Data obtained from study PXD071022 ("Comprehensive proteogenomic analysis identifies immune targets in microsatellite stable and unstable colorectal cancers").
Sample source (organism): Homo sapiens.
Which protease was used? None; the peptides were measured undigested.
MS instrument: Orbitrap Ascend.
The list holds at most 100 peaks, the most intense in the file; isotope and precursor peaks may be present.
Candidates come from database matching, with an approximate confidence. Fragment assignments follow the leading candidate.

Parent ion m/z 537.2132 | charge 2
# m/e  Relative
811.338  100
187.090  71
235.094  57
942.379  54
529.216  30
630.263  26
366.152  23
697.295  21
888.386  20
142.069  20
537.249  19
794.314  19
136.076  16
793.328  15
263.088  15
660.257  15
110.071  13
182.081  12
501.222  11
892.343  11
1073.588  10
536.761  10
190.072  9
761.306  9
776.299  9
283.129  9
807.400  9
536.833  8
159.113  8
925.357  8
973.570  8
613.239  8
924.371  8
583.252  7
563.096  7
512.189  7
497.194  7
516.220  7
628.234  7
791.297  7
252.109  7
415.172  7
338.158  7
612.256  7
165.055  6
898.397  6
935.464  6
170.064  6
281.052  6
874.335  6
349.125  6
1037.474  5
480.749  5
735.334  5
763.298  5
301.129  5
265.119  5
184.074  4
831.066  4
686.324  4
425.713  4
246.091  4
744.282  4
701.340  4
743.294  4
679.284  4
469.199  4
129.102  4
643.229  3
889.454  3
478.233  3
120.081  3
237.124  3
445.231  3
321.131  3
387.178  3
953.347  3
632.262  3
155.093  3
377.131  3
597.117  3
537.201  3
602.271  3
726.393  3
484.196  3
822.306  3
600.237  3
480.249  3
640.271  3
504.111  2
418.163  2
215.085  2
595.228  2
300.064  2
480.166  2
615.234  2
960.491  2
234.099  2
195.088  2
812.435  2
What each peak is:
* 182.081 = y1 +Y
* 283.129 = y2 +T
* 583.252 = y4 +HY
* 640.271 = y5 +G
* 697.295 = y6 +G
* 811.338 = y7 +N
* 942.379 = y8 +M
* 263.088 = b2 +MM
* 377.131 = b3 +N
* 628.234 = b6 +GGH
* 791.297 = b7 +Y
* 892.343 = b8 +T
* 265.119 = y2-H2O
* 679.284 = y6-H2O
* 793.328 = y7-H2O
* 794.314 = y7-NH3
* 924.371 = y8-H2O
* 925.357 = y8-NH3
* 874.335 = b8-H2O
* 235.094 = a2
* 600.237 = a6
* 763.298 = a7
* 195.088 = internal-GH
* 246.091 = internal-MN
* 252.109 = internal-GGH
* 301.129 = internal-HY
* 366.152 = internal-NGGH
* 415.172 = internal-GGHY
* 110.071 = Imm-H
* 136.076 = Imm-Y
Peptide call: MMNGGHYTY
Estimated probability: 99%
PTMs: none
Chemical formula: C46H64N12O14S2
Precursor mass error: +1.1 ppm
Backbone bonds with an ion: 8 of 8
From protein: Parkinson disease protein 7 (PARK7, Q99497)
Precursor neutral mass: 1072.412 Da
Order not shown by the fragments: none